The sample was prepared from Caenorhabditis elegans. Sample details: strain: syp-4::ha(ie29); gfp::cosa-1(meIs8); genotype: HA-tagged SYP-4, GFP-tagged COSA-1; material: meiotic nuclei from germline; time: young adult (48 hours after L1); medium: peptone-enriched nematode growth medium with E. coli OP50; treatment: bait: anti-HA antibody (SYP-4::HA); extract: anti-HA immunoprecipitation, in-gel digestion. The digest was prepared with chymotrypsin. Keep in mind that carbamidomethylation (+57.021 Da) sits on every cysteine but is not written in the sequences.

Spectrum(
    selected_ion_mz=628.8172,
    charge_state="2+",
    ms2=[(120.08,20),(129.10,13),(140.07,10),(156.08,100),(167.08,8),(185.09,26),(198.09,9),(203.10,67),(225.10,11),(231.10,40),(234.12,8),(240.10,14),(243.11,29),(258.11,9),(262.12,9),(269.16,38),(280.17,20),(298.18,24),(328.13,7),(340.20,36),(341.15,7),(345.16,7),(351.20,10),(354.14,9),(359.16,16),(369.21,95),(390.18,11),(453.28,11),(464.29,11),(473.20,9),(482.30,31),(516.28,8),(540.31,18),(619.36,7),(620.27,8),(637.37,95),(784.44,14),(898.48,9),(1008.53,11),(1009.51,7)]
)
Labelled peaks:
y1 +H	156.08
y2 +I	269.16
y3 +A	340.20
y4 +I	453.28
y5 +S	540.31
y6 +P	637.37
y7 +F	784.44
y8 +N	898.48
b2 +TE	231.10
b3 +Q	359.16
b4 +N	473.20
b5 +F	620.27
y6-H2O	619.36
y9-H2O	1008.53
y9-NH3	1009.51
b3-H2O	341.15
a2	203.10
int PS-H2O	167.08
int PS	185.09
int NF-CO	234.12
int EQ-H2O	240.10
int QN	243.11
int EQ	258.11
int NF	262.12
int PSI-H2O	280.17
int PSI	298.18
int PSIA	369.21
int QNF	390.18
int PSIAI	482.30
imm(F)	120.08
Ranked matches: {"TEQNFPSIAIH": "99%"}
PTMs: none
Calculated monoisotopic mass: 1255.6197 Da
Mass error: +0.1 ppm
Explained intensity: 89%
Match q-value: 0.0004
Protein match: Spliceosome RNA helicase DDX39B homolog (hel-1, Q18212)
Organism: Caenorhabditis elegans
Termini: one end was not made by the enzyme
Order not fixed by the main ion series: T1-E2